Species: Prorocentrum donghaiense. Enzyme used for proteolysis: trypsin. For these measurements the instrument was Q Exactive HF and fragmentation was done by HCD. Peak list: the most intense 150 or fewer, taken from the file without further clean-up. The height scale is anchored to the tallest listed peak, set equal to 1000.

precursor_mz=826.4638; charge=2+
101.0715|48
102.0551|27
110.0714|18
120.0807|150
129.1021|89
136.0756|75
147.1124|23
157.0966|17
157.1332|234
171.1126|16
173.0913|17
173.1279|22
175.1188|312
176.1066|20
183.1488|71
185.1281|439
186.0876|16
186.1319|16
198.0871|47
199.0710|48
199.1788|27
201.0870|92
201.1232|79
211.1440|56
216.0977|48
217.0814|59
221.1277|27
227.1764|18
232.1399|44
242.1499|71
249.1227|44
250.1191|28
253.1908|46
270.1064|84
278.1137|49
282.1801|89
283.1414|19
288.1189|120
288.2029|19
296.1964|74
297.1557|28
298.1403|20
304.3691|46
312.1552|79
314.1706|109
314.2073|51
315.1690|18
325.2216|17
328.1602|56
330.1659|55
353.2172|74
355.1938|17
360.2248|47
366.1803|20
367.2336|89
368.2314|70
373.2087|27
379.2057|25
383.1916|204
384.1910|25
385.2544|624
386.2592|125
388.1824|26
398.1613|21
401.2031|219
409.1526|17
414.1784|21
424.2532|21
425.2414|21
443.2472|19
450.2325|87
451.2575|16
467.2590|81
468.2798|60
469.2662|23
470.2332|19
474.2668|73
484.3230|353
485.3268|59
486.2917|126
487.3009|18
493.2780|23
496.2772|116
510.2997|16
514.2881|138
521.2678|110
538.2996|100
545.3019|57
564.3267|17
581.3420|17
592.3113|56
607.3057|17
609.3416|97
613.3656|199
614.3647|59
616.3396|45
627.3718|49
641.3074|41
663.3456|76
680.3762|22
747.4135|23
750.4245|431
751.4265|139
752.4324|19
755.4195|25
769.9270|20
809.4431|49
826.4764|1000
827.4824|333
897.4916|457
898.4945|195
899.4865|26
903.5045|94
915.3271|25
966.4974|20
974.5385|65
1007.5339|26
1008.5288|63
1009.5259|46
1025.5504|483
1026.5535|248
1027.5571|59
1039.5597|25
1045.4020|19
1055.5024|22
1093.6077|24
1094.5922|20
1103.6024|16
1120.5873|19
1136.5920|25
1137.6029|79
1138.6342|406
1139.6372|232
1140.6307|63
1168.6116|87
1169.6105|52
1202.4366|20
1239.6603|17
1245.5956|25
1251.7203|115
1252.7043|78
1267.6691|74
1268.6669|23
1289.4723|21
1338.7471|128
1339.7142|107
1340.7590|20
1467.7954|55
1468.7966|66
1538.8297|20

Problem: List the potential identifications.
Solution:
1. IAESLLQFHEVPLR (99%)

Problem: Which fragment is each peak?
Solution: y1 (175.1188) | y2 (288.2029) | y3 (385.2544) | y4 (484.3230) | y5 (613.3656) | y6 (750.4245) | y7 (897.4916) | y8 (1025.5504) | y9 (1138.6342) | y10 (1251.7203) | y11 (1338.7471) | y12 (1467.7954) | y13 (1538.8297) | b2 (185.1281) | b3 (314.1706) | b4 (401.2031) | b5 (514.2881) | b6 (627.3718) | b9 (1039.5597) | b11 (1267.6691) | y3-17 (368.2314) | y8-18 (1007.5339) | y8-17 (1008.5288) | b4-18 (383.1916) | b5-18 (496.2772) | a2 (157.1332) | a4 (373.2087) | a5 (486.2917) | internal AE-28 (173.0913) | internal SL-28 (173.1279) | internal PL-28 (183.1488) | internal ES-18 (199.0710) | internal LL-28 (199.1788) | internal AE (201.0870) | internal SL (201.1232) | internal PL (211.1440) | internal ES (217.0814) | internal LL (227.1764) | internal LQ (242.1499) | internal AES-18 (270.1064) | internal AES (288.1189) | internal SLL-18 (296.1964) | internal ESL-18 (312.1552) | internal SLL (314.2073) | internal ESL (330.1659) | internal FHE (414.1784) | internal ESLL (443.2472) | imm Q (101.0715) | imm E (102.0551) | imm H (110.0714) | imm F (120.0807) | b2+i (186.1319) | b4-18+i (384.1910) | y3+i (386.2592) | y4+i (485.3268) | y5+i (614.3647) | y6+i (751.4265) | y6+2i (752.4324) | y7+i (898.4945) | y8-17+i (1009.5259) | y8+i (1026.5535) | y8+2i (1027.5571) | y9+i (1139.6372) | y9+2i (1140.6307) | b11+i (1268.6669) | y12+i (1468.7966)

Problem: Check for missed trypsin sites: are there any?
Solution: None were missed.

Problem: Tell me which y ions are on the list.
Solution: y1, y2, y3, y4, y5, y6, y7, y8, y9, y10, y11, y12 and y13.